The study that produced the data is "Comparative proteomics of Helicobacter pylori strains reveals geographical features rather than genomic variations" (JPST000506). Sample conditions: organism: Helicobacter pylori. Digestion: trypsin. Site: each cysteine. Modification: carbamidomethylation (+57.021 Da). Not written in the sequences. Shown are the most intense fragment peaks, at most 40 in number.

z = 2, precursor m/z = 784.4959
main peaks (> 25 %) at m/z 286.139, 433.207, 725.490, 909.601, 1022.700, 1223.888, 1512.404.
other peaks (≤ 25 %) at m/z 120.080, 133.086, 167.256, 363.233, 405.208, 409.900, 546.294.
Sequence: LGDFILAIPALIALK - 90%
Molecular formula: C77H130N16O18
Mass error: +1.5 ppm
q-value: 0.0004
Order not shown by the fragments: L1-D3, A7-I8, P9-K15
Peak assignments: 120.08 [immonium F]; 286.14 [b3]; 433.21 [b4]; 546.29 [b5]; 725.49 [y7]; 909.60 [y9]; 1022.70 [y10]